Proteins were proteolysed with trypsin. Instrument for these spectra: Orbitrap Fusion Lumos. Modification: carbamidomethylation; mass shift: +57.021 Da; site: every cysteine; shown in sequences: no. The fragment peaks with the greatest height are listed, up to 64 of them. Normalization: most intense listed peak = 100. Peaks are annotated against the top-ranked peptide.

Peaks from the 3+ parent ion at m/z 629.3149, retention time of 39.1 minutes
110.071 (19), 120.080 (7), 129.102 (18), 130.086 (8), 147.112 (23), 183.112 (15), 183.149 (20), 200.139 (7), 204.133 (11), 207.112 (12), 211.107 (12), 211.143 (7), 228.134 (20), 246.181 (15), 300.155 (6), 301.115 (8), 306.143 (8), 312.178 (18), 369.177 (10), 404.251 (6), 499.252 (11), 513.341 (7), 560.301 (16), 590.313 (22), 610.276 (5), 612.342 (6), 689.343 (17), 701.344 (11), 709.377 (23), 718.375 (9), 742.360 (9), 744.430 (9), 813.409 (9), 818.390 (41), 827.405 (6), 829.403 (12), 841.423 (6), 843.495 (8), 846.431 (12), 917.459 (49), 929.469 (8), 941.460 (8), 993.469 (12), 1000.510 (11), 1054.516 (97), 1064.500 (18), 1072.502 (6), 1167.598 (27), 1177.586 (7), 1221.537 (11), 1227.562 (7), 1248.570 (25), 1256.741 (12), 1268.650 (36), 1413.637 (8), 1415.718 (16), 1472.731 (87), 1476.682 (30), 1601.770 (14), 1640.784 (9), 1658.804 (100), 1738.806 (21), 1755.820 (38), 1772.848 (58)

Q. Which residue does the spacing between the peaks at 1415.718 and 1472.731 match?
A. The separation is 57.013, consistent with glycine (G) at residue mass 57.021.

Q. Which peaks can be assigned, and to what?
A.
- y1, 147.112
- y2, 246.181
- y5, 560.301
- y6, 689.343
- y7, 818.390
- y8, 917.459
- y9, 1054.516
- y10, 1167.598
- y11, 1268.650
- y12, 1415.718
- y13, 1472.731
- y14, 1601.770
- y15, 1658.804
- y16, 1772.848
- b2, 228.134
- y1-H2O, 129.102
- y1-NH3, 130.086
- y16-NH3, 1755.820
- b2-NH3, 211.107
- a2, 200.139
- int NGE, 301.115
- int GFT, 306.143
- Imm-H, 110.071
- Imm-F, 120.080

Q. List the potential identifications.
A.
- LNGEGFTLHVEEGQEVK (secure)

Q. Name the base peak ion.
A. The ion y15 gives the peak at m/z 1658.804; it corresponds to the last 15 residues (GEGFTLHVEEGQEVK), charge 1+.

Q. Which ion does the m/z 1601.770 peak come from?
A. The ion y14 accounts for m/z 1601.770: the last 14 residues (EGFTLHVEEGQEVK), charge 1+.

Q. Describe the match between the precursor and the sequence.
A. The error is +0.6 ppm, given a calculated m/z of 629.3145.

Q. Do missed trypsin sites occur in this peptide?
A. None.